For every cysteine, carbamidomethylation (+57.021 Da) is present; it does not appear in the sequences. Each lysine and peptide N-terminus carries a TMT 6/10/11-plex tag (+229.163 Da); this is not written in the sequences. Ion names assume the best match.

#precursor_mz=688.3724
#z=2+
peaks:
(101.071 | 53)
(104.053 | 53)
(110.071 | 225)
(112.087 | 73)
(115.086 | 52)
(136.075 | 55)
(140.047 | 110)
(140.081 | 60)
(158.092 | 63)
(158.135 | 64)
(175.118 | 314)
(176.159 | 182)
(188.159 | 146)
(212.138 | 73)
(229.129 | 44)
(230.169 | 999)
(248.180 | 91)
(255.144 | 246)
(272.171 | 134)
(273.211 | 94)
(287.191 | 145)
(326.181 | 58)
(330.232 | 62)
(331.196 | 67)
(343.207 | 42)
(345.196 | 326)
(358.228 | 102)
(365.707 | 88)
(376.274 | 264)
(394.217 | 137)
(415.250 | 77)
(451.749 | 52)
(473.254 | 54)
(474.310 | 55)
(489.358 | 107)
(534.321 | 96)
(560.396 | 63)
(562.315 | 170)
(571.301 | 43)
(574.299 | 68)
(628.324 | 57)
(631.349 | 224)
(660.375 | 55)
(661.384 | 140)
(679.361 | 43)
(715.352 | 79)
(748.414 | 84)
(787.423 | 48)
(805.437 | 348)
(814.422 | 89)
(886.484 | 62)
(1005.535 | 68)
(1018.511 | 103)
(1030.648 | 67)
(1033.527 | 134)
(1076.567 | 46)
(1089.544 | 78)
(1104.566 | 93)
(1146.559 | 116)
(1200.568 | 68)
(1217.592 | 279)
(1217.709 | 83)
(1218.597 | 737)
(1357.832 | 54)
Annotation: [(175.118, "y1 +R"), (272.171, "y2 +P"), (343.207, "y3 +A"), (571.301, "y5 +PM"), (628.324, "y6 +G"), (715.352, "y7 +S"), (814.422, "y8 +V"), (1018.511, "y10 +GF"), (1089.544, "y11 +A"), (287.191, "b1 +G"), (358.228, "b2 +A"), (415.250, "b3 +G"), (562.315, "b4 +F"), (661.384, "b5 +V"), (748.414, "b6 +S"), (805.437, "b7 +G"), (1033.527, "b9 +PM"), (1104.566, "b10 +A"), (158.092, "y1-NH3"), (255.144, "y2-NH3"), (326.181, "y3-NH3"), (787.423, "b7-H2O"), (330.232, "a2"), (534.321, "a4"), (1005.535, "a9"), (1076.567, "a10"), (679.361, "precursor-H2O 2+"), (104.053, "imm(M)"), (112.087, "imm(R-NH3)"), (230.169, "whole tag")]
Top hit: GAGFVSGPMAPR
Probability correct: 99%
Chemical formula: C58[13C]4H99N16[15N]O16S; Calculated mass: 1374.7281 Da; Error: +1.6 ppm; Source protein: Sulfatase N-terminal domain-containing protein (NEMVEDRAFT_v1g174400, A7SUA5); Neutral mass: 1374.730 Da; Order not shown by the fragments: P8-M9

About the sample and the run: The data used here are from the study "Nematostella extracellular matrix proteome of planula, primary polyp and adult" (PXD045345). Taxon: Nematostella vectensis. Experimental condition: material: decellularized mesoglea (extracellular matrix). enzyme=trypsin. Instrument for these spectra: Q Exactive.